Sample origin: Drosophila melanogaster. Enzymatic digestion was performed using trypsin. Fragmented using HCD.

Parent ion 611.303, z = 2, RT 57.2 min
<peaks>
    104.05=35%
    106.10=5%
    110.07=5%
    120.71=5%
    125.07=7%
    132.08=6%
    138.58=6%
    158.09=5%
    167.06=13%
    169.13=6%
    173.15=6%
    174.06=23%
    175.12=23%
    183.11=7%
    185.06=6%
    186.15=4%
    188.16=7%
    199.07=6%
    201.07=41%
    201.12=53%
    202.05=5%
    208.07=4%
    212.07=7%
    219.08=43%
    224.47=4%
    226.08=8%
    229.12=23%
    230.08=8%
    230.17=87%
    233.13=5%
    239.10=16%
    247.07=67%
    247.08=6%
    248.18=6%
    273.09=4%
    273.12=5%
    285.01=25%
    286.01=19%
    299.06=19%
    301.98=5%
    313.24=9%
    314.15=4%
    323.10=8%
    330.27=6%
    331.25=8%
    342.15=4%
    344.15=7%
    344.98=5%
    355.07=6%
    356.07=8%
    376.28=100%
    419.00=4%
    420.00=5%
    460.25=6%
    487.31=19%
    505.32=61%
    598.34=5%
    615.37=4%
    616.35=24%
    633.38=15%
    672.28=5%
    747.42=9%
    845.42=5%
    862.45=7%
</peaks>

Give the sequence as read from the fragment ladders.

The neutral mass calculated from the precursor m/z 611.303 and charge 2+ is 1220.591 Da.

y series, C-terminal end first, starting from the mass of water plus a proton (19.018):
y1 376.28: +357.26 = K(+229.16)
y2 505.32: +129.04 = E
y3 633.38: +128.06 = Q
y4 747.42: +114.04 = N
y5 862.45: +115.03 = D
Step from the last y ion to MH+: 359.15 = a gap that this step does not resolve

Putting the steps together: [gap 359.15]DNQEK[TMT6plex]. This is not a full sequence.

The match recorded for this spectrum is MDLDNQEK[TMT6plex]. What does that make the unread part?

Gap 359.15 -> MDL (359.151)
Total: 1220.591 Da calculated, 1220.591 Da from the precursor.

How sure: almost certain
Fragment ions: immonium M at 104.05, int(DL-CO) at 201.12, a(2) at 219.08, int(DL) at 229.12, int(DN) at 230.08, whole tag at 230.17, b(2) at 247.07, b(3)-H2O at 342.15, int(DLD) at 344.15, y(1) at 376.28, y(2)-H2O at 487.31, y(2) at 505.32, y(3)-H2O at 615.37, y(3)-NH3 at 616.35, y(3) at 633.38, y(4) at 747.42, y(5)-NH3 at 845.42, y(5) at 862.45